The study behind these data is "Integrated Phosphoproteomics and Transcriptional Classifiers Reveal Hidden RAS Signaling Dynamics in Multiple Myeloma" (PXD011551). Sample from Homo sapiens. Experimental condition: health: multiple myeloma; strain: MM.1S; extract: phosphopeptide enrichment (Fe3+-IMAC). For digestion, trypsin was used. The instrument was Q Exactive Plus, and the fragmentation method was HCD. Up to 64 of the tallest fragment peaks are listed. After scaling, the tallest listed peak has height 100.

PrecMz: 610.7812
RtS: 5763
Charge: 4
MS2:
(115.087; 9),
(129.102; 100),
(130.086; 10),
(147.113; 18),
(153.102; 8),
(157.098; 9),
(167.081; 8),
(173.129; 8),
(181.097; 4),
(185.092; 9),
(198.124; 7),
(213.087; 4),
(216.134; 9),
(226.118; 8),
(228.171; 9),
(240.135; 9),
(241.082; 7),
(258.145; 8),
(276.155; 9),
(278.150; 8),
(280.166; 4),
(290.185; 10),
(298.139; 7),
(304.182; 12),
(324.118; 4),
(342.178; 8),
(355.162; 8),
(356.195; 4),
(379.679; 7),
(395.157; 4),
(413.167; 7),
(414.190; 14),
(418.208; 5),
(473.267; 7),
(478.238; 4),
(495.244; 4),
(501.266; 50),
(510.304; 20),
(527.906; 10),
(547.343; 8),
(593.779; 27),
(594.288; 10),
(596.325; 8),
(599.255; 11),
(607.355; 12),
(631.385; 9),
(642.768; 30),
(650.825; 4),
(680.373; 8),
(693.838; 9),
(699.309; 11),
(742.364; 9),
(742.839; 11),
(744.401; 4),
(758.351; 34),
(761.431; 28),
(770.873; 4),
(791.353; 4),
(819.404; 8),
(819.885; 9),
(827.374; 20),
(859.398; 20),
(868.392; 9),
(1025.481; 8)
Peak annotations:
147.113,y1
276.155,y2
501.266,y4
758.351,y6
379.679,y6++
599.255,y10++
642.768,y11++
699.309,y12++
791.353,y14++
527.906,y14+++
868.392,y16++
228.171,b2
859.398,b8
650.825,b13++
129.102,y1-H2O
130.086,y1-NH3
258.145,y2-H2O
827.374,y7-H3PO4
414.190,y7-H3PO4++
478.238,y8-H3PO4++
593.779,y11-H3PO4++
693.838,y13-H3PO4++
742.364,y14-H3PO4++
770.873,y15-H3PO4++
819.404,y16-H3PO4++
510.304,b5-H3PO4
607.355,b6-H3PO4
304.182,b6-H3PO4++
761.431,b8-H3PO4
1025.481,b10-H2O
473.267,b10-H3PO4++
157.098,PS-CO internal
167.081,PS-H2O internal
185.092,PS internal
198.124,PQ-CO internal
216.134,SK internal
226.118,PQ internal
355.162,PQE internal
Leading candidate: VKAQT(ph)PPGPSLSGSKS(ph)PC(cam)PQEK
P(correct): 0.99
Next best: n/a
Mods: phosphorylation on T5, phosphorylation on S16 and carbamidomethylation on C18; Elemental formula: C97H164N28O39P2S; Theoretical neutral mass: 2439.0906 Da; Error: +2.1 ppm; Intensity explained: 76%; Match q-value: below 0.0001; From protein: Serine/arginine repetitive matrix protein 2 (SRRM2, Q9UQ35); Residues: 999-1020; Precursor neutral mass: 2439.096 Da